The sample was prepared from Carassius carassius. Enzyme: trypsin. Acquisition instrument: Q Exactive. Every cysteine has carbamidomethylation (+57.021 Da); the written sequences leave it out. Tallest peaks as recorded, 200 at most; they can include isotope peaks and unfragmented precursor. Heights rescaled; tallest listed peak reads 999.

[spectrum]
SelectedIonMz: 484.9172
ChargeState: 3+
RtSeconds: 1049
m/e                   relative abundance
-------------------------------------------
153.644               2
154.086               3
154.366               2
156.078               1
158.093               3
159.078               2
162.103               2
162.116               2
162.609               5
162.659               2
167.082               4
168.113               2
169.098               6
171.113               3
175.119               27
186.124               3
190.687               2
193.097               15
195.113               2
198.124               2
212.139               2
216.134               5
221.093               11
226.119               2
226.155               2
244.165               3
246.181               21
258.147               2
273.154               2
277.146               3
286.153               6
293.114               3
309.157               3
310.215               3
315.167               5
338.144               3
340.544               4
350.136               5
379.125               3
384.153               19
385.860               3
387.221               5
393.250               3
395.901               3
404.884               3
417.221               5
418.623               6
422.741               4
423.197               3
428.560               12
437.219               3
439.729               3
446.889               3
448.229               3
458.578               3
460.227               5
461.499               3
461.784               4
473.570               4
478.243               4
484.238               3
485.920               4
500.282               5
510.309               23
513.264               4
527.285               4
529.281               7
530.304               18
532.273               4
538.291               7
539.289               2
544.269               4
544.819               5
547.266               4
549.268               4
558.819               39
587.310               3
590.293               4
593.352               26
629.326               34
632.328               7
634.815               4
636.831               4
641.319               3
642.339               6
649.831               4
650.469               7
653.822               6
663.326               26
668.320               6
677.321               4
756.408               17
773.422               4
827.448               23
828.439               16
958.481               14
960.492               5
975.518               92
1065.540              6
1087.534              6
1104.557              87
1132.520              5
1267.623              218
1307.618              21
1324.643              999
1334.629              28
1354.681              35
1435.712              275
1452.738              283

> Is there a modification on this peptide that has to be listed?
None to report.

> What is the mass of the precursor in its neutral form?
1451.730 Da; that is (m/z − 1.00728) times 3.

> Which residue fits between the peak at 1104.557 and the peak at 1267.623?
The two peaks differ by 163.066; this matches tyrosine (Y), residue mass 163.063.

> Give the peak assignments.
y1 +R = 175.119; y3 +NQ = 417.221; y4 +I = 530.304; y6²⁺ +SR = 387.221; y7²⁺ +A = 422.741; y8 +M = 975.518; y9 +E = 1104.557; y10 +Y = 1267.623; y11 +G = 1324.643; b2 +KG = 186.124; y1-NH3 = 158.093; y2-NH3 = 286.153; y6-NH3 = 756.408; y7-NH3 = 827.448; y8-NH3 = 958.481; y9-NH3 = 1087.534; y9-NH3²⁺ = 544.269; y11-NH3 = 1307.618; y11-H2O²⁺ = 653.822; b2-H2O = 168.113; b2-NH3 = 169.098; parent = 1452.738; int. AS = 159.078; int. GY-CO = 193.097; int. GY = 221.093; int. YE = 293.114; int. GYE = 350.136

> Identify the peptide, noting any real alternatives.
KGYEMASRINQR [0.99]

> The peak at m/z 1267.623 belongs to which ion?
The peak at m/z 1267.623 is the ion y10, which here means the last 10 residues (YEMASRINQR), charge 1+.

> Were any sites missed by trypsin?
2, after K1 and R8.

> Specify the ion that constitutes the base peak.
The peak at m/z 1324.643 belongs to y11, i.e. the last 11 residues (GYEMASRINQR), charge 1+.

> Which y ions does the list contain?
y1, y3, y4, y6, y7, y8, y9, y10 and y11.